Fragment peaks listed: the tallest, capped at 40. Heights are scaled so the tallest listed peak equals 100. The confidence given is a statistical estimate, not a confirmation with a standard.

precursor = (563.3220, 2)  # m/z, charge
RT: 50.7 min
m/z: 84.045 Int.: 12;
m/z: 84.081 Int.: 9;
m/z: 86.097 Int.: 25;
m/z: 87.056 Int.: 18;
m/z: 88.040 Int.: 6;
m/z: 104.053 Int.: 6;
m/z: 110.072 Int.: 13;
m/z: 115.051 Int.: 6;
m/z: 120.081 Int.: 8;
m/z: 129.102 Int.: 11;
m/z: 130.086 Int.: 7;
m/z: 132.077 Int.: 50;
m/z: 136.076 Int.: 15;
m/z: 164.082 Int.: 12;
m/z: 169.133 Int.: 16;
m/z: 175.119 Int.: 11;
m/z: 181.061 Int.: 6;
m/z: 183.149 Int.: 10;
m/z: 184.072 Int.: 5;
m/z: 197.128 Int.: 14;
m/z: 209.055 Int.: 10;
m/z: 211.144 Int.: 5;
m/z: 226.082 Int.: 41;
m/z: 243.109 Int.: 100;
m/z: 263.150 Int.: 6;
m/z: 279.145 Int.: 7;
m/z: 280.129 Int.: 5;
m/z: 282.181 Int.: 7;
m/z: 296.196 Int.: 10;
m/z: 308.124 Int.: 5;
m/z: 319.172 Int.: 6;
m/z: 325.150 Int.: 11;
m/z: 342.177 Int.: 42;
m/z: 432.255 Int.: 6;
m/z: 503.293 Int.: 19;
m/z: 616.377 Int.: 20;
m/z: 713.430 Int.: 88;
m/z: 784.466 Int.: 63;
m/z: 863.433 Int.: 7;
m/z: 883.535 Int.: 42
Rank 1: NQVAPLAIGSR (0.99)
Modifications: none
Measured neutral mass: 1124.629 Da
Identified fragments:
m/z: 84.045 Int.: 12 Q-NH3 immonium;
m/z: 84.081 Int.: 9 unassigned;
m/z: 86.097 Int.: 25 L/I immonium;
m/z: 87.056 Int.: 18 a1;
m/z: 88.040 Int.: 6 unassigned;
m/z: 104.053 Int.: 6 unassigned;
m/z: 110.072 Int.: 13 unassigned;
m/z: 115.051 Int.: 6 unassigned;
m/z: 120.081 Int.: 8 unassigned;
m/z: 129.102 Int.: 11 unassigned;
m/z: 130.086 Int.: 7 unassigned;
m/z: 132.077 Int.: 50 unassigned;
m/z: 136.076 Int.: 15 unassigned;
m/z: 164.082 Int.: 12 unassigned;
m/z: 169.133 Int.: 16 unassigned;
m/z: 175.119 Int.: 11 y1;
m/z: 181.061 Int.: 6 unassigned;
m/z: 183.149 Int.: 10 internal-PL-CO;
m/z: 184.072 Int.: 5 unassigned;
m/z: 197.128 Int.: 14 unassigned;
m/z: 209.055 Int.: 10 unassigned;
m/z: 211.144 Int.: 5 internal-PL;
m/z: 226.082 Int.: 41 b2-NH3;
m/z: 243.109 Int.: 100 b2;
m/z: 263.150 Int.: 6 unassigned;
m/z: 279.145 Int.: 7 unassigned;
m/z: 280.129 Int.: 5 unassigned;
m/z: 282.181 Int.: 7 internal-APL;
m/z: 296.196 Int.: 10 unassigned;
m/z: 308.124 Int.: 5 unassigned;
m/z: 319.172 Int.: 6 y3;
m/z: 325.150 Int.: 11 b3-NH3;
m/z: 342.177 Int.: 42 b3;
m/z: 432.255 Int.: 6 y4;
m/z: 503.293 Int.: 19 y5;
m/z: 616.377 Int.: 20 y6;
m/z: 713.430 Int.: 88 y7;
m/z: 784.466 Int.: 63 y8;
m/z: 863.433 Int.: 7 unassigned;
m/z: 883.535 Int.: 42 y9

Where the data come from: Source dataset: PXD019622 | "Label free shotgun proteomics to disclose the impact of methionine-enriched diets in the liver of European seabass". The sample was sourced from Dicentrarchus labrax. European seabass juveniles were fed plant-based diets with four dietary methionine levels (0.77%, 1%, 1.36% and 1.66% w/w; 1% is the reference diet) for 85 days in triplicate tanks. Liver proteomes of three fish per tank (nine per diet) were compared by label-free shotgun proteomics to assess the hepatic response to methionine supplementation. Sample details: material: liver; time: 85 days of feeding. The digestion used trypsin. The experiment used Q Exactive as its mass spectrometer.